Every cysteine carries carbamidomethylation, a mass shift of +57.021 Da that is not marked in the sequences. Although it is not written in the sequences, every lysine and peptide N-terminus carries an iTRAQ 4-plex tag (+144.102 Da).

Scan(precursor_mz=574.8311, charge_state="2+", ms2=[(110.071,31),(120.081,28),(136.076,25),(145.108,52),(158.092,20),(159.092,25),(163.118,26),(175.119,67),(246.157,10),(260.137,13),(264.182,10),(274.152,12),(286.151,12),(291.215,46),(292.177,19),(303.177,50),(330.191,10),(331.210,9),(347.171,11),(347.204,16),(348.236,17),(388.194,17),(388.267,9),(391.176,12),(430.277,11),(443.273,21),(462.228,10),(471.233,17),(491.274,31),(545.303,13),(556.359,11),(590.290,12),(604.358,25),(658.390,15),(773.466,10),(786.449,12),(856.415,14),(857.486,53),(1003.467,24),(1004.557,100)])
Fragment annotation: 120.081 Imm-F; 145.108 intact tag; 158.092 y1-NH3; 175.119 y1; 264.182 a1; 286.151 y2-NH3; 292.177 b1; 303.177 y2; 491.274 b3; 545.303 y4; 604.358 b4; 658.390 y5; 786.449 y6; 857.486 y7
Candidate: FAQLIEQR
Confidence: secure, 99%
Molecular formula: C49[13C]3H85N14[15N]O14; Monoisotopic mass: 1147.6471 Da; Explained intensity: 44%; Bond coverage: 6 of 7; Residues whose order the peaks leave open: I5-E6

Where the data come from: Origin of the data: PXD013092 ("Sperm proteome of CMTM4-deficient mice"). Sample: Mus musculus. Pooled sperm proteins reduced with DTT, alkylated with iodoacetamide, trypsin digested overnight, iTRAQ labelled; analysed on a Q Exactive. Conditions of this sample: material: sperm; itraq mix: Cmtm4 knockout and wild type. For digestion, trypsin was used. Acquisition instrument: Q Exactive.